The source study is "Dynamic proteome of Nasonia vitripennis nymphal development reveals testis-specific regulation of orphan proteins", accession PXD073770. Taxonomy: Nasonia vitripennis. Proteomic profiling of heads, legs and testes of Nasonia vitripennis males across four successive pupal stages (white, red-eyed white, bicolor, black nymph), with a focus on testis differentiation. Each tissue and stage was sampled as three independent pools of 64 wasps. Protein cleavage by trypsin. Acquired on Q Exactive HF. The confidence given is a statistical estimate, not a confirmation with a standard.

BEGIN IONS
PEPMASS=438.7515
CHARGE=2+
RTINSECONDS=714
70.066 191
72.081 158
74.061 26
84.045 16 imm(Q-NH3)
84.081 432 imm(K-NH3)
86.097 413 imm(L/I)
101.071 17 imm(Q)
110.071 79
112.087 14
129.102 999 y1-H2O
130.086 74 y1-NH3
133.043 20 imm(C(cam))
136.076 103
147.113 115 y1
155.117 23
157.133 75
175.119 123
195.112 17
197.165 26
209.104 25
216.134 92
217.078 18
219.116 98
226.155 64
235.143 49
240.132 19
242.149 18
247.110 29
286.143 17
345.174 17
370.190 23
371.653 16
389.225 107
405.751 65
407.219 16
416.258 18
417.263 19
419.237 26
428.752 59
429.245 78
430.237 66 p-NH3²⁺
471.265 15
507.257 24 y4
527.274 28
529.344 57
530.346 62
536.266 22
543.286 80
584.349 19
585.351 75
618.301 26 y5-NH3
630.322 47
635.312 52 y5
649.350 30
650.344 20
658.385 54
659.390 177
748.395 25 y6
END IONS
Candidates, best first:
* KLQSC(+57.02)LK: probable, 95%
Mods: carbamidomethylation on C5; Calculated monoisotopic mass: 875.4899 Da; From protein: Transcription factor BTF3 (100114193, A0A7M7GC88); Species: Nasonia vitripennis; Neutral mass: 875.488 Da; Order taken from the database: S4-L6